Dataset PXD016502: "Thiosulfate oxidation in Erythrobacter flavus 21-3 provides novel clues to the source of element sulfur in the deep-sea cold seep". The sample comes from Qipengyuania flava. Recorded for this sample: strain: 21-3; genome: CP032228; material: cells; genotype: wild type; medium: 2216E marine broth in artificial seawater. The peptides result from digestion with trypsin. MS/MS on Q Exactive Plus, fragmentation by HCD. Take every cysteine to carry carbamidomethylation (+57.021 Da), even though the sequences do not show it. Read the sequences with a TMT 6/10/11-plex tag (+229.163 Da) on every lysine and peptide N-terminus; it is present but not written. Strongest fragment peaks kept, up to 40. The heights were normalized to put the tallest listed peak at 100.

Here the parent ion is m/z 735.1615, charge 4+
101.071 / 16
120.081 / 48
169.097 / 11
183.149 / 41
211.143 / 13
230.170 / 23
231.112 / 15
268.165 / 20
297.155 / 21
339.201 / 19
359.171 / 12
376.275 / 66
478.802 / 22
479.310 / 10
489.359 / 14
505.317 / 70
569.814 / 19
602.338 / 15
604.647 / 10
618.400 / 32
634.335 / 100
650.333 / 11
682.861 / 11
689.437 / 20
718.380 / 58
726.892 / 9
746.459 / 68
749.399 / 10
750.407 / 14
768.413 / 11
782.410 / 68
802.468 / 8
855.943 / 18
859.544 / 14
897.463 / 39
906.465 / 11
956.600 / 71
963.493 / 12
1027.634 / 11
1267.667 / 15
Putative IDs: {"IVAM(ox)AAHAQEPAQFTVAPIGAIEK": 0.99}
Mods: oxidation on M4; Theoretical neutral mass: 2936.6199 Da; Mass error: -1.0 ppm; Share of listed intensity explained: 87%; Species: Qipengyuania flava
Identified fragments:
101.071 / 16 (Q immonium)
120.081 / 48 (F immonium)
169.097 / 11 (int(PA))
183.149 / 41 (int(PI-CO))
211.143 / 13 (int(PI))
230.170 / 23 (whole tag)
231.112 / 15 (?)
268.165 / 20 (int(VAP))
297.155 / 21 (int(PAQ))
339.201 / 19 (int(APIG))
359.171 / 12 (?)
376.275 / 66 (y1)
478.802 / 22 (y7^2)
479.310 / 10 (?)
489.359 / 14 (?)
505.317 / 70 (y2)
569.814 / 19 (b9^2)
602.338 / 15 (?)
604.647 / 10 (?)
618.400 / 32 (y3)
634.335 / 100 (b10^2)
650.333 / 11 (?)
682.861 / 11 (b11^2)
689.437 / 20 (y4)
718.380 / 58 (b12^2)
726.892 / 9 (?)
746.459 / 68 (y5)
749.399 / 10 (?)
750.407 / 14 (?)
768.413 / 11 (?)
782.410 / 68 (b13^2)
802.468 / 8 (b6)
855.943 / 18 (b14^2)
859.544 / 14 (y6)
897.463 / 39 (b15-H2O^2)
906.465 / 11 (b15^2)
956.600 / 71 (y7)
963.493 / 12 (?)
1027.634 / 11 (y8)
1267.667 / 15 (b10)